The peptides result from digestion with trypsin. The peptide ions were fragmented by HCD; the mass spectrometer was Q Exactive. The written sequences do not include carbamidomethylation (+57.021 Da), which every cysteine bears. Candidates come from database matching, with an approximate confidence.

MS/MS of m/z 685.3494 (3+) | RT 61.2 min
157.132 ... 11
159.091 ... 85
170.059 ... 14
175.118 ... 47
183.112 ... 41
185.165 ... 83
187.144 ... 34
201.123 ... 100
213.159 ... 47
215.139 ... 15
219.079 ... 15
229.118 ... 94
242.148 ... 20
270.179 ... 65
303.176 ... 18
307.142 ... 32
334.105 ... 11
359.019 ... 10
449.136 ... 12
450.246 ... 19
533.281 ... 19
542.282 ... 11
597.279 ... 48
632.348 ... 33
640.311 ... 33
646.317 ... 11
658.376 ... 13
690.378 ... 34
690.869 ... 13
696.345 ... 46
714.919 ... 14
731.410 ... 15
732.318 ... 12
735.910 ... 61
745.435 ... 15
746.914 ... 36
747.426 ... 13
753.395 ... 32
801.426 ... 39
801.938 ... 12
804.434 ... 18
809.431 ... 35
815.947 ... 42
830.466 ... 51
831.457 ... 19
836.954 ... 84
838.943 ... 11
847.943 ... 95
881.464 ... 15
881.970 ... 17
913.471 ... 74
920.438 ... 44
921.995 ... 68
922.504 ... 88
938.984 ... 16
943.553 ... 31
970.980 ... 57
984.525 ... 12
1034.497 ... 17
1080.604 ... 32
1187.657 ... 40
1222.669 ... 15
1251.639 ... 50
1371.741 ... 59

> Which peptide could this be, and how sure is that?
LDMSDLKAEK[+114.0429]LVM[+15.9949]FQR
Estimated probability: 95%

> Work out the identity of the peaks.
- y1, 175.118
- a2, 201.123
- b2, 229.118
- y2, 303.176
- int. DMS, 334.105
- y3, 450.246
- y4-CH4SO, 533.281
- y4, 597.279
- y5-CH4SO, 632.348
- y10-CH4SO 2+, 658.376
- y10 2+, 690.378
- y5, 696.345
- y11-CH4SO 2+, 714.919
- y6-CH4SO, 745.435
- y11 2+, 746.914
- y12 2+, 804.434
- y6, 809.431
- y13-CH4SO 2+, 815.947
- y13-H2O 2+, 838.943
- y13 2+, 847.943
- y14-CH4SO 2+, 881.464
- y14-CH4SO 2+ iso1, 881.970
- y14 2+, 913.471
- y15-CH4SO 2+, 938.984
- y15 2+, 970.980
- y9-CH4SO, 1187.657
- y9, 1251.639